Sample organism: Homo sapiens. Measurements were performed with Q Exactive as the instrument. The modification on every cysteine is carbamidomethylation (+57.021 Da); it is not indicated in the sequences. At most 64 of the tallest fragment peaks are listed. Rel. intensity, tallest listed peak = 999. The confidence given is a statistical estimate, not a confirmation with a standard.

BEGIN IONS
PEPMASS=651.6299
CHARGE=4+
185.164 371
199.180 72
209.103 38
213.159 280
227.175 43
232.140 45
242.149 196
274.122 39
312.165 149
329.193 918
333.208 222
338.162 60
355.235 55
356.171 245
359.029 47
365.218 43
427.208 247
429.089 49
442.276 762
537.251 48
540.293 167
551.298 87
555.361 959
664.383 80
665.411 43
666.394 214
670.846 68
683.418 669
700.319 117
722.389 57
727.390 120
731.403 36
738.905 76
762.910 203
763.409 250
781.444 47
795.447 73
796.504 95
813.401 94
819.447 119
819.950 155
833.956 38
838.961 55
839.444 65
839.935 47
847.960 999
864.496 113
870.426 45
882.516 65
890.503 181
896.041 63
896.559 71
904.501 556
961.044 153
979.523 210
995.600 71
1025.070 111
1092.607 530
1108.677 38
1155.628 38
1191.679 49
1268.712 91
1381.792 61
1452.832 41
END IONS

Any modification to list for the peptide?
No reportable modification.

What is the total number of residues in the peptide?
Its length is 25 residues.

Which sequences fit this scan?
AFHALCLGSGGLRLALGLLQLLPGR (high, 99%)

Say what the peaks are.
- 232.14: y2
- 329.19: y3
- 442.28: y4
- 555.36: y5
- 683.42: y6
- 796.50: y7
- 356.17: b3
- 427.21: b4
- 540.29: b5
- 700.32: b6
- 813.40: b7
- 870.43: b8
- 670.85: b13++
- 727.39: b14++
- 762.91: b15++
- 819.45: b16++
- 847.96: b17++
- 904.50: b18++
- 961.04: b19++
- 1025.07: b20++
- 312.17: y3-NH3
- 666.39: y6-NH3
- 338.16: b3-H2O
- 838.96: b17-H2O++
- 839.44: b17-NH3++
- 199.18: LL-CO internal
- 209.10: HA internal
- 227.18: LL internal
- 242.15: LQ internal
- 274.12: LC internal
- 355.24: LLQ internal
- 763.41: b15++ M+1
- 819.95: b16++ M+1
- 839.94: b17-NH3++ M+1

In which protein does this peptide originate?
G-protein coupled receptor 143 (GPR143, P51810), residues 28 to 52.

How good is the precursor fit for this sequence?
Expected m/z 651.6296; deviation +0.4 ppm.

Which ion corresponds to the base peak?
The identity of the m/z 847.960 peak is b17++: the first 17 residues (AFHALCLGSGGLRLALG), charge 2+.

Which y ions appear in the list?
y2, y3, y4, y5, y6 and y7.